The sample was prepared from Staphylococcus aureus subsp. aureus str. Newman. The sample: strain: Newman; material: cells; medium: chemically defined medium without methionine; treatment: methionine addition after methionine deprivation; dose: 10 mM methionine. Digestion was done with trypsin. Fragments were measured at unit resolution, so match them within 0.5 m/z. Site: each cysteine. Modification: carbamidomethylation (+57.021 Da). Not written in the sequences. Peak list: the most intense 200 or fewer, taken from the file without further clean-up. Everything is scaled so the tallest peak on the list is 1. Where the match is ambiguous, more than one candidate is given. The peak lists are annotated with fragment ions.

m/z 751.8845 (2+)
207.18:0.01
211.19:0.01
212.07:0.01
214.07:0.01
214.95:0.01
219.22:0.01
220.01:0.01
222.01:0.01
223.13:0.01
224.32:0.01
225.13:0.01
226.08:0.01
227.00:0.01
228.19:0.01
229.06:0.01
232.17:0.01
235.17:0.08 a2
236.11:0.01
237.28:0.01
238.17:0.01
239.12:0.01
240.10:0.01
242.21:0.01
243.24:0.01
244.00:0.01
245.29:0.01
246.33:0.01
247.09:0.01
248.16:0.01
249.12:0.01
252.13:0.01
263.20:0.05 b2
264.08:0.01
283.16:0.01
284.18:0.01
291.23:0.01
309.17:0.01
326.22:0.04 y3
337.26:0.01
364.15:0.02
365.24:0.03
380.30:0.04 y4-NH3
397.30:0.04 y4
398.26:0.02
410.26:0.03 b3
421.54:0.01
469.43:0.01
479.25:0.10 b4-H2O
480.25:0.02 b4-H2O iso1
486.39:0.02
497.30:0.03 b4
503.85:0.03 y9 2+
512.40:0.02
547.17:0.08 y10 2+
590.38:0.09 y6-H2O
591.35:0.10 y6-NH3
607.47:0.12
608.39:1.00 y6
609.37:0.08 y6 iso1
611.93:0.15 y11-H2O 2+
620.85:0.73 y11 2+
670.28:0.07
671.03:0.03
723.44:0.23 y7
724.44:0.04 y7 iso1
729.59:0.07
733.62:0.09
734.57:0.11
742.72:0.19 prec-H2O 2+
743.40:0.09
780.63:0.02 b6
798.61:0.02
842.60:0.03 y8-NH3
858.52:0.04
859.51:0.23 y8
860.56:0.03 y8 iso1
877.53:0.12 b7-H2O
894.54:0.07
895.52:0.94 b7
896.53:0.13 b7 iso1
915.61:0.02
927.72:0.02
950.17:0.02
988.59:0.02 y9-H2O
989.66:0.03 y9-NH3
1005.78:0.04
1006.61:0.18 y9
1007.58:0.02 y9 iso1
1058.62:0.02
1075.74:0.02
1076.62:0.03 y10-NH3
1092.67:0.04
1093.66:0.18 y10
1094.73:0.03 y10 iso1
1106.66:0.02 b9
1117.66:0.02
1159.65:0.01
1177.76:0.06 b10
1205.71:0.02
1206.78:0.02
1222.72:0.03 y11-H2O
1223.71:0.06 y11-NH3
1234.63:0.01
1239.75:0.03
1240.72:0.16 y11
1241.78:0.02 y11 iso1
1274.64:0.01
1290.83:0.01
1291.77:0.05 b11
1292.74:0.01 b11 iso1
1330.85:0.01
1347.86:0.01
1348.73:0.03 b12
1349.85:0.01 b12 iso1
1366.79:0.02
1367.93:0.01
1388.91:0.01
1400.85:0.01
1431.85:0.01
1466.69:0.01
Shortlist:
#1 YVFSFK[Label:13C(6)15N(2)]DPNANGK[Label:13C(6)15N(2)], near certain, 99%
Mods: a heavy SILAC label on K6 and a heavy SILAC label on K13
Calculated monoisotopic mass: 1501.7536 Da
Share of listed intensity explained: 81%
Backbone bonds with an ion: 10 of 12
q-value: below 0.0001
Source protein: Uncharacterized lipoprotein SAV2368 (SAV2368, Q99RQ9)
Species: Staphylococcus aureus
Neutral mass: 1501.754 Da
Order taken from the database: Y1-V2, P8-N9